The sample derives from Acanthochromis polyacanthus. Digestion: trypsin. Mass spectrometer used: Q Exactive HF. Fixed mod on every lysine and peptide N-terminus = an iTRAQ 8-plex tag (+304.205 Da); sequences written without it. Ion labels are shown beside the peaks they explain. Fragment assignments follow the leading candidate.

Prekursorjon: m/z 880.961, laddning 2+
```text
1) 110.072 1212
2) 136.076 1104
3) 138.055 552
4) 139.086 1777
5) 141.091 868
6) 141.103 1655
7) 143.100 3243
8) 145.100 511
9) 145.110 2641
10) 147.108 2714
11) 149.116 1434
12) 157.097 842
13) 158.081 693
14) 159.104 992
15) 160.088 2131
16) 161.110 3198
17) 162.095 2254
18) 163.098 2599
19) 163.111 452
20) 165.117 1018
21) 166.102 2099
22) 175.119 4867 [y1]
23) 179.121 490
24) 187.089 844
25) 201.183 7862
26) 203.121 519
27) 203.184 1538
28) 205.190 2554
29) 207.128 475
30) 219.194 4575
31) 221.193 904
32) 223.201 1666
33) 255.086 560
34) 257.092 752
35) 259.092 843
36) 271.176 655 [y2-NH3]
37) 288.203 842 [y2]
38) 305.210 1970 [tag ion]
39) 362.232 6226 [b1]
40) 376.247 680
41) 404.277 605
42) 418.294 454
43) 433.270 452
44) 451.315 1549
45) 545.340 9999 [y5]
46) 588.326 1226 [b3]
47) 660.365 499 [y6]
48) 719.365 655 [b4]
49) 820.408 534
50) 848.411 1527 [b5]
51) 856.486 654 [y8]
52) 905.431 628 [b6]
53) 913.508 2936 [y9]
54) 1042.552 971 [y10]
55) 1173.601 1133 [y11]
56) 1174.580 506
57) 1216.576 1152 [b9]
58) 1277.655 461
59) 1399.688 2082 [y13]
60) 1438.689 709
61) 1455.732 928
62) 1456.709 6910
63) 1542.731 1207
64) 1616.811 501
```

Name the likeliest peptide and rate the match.
GPEMEGPVDGSIIR
Match probability: 0.99
Runners-up: n/a

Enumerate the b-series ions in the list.
b1, b3, b4, b5, b6 and b9.

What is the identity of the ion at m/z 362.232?
The signal at m/z 362.232 is annotated b1: the first residue (G), charge 1+.